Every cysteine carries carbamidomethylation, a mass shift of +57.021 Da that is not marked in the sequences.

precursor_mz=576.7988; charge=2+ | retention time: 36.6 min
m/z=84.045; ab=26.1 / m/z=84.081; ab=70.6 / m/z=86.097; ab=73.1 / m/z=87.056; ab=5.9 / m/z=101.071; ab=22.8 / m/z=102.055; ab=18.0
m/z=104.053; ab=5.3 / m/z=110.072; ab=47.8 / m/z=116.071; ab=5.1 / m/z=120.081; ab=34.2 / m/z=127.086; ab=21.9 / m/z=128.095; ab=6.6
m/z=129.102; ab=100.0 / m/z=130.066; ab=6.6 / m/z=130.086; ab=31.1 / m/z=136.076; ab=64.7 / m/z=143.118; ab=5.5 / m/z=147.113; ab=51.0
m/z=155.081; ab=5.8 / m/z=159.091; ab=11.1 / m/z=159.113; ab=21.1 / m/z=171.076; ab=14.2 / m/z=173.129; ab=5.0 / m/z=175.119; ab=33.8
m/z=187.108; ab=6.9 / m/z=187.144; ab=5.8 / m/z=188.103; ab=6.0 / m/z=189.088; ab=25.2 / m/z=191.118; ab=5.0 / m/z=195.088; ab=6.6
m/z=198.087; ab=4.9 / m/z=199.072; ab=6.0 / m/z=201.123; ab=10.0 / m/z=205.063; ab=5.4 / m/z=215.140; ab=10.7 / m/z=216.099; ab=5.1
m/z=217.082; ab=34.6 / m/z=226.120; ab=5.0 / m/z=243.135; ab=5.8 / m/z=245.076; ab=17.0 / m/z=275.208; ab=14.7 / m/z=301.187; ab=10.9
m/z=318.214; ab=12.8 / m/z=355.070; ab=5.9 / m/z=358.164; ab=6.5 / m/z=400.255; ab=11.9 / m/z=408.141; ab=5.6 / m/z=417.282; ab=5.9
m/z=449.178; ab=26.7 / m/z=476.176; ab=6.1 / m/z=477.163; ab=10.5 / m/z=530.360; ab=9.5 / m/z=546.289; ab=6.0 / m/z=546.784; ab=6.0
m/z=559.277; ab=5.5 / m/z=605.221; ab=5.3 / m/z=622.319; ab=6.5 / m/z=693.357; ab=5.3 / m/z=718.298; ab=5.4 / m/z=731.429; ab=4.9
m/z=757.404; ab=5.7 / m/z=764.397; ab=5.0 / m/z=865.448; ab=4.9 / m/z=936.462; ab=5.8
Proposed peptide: QSYDEIVK(+43.01)K, probability 90%
Modifications: carbamylation on K8
Elemental formula: C50H81N13O18
Calculated monoisotopic mass: 1151.5823 Da
Matched intensity: 55%
Cleavages seen: 5 of 8
Protein match: Calpain catalytic domain-containing protein (DPMN_099114, A0A9D4LEW5)
Location: 102-110
Precursor neutral mass: 1151.583 Da
Order not shown by the fragments: Q1-S2, Y3-E5
Identified fragments: 147.113 (y1 +K) | 318.214 (y2 +K(+43.01)) | 417.282 (y3 +V) | 530.360 (y4 +I) | 216.099 (b2 +QS) | 129.102 (y1-H2O) | 130.086 (y1-NH3) | 301.187 (y2-NH3) | 400.255 (y3-NH3) | 757.404 (y6-NH3) | 198.087 (b2-H2O) | 199.072 (b2-NH3) | 476.176 (b4-H2O) | 477.163 (b4-NH3) | 605.221 (b5-H2O) | 718.298 (b6-H2O) | 101.071 (a1) | 188.103 (a2) | 358.164 (int(DEI)) | 408.141 (int(YDE)) | 84.045 (Imm-E-H2O) | 84.081 (Imm-K-NH3) | 86.097 (Imm-L/I) | 102.055 (Imm-E) | 136.076 (Imm-Y)

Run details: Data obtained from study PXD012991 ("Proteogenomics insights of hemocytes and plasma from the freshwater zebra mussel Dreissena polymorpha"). The sample was taken from Dreissena polymorpha. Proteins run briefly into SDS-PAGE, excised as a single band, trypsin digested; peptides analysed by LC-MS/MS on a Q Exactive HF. enzyme=trypsin.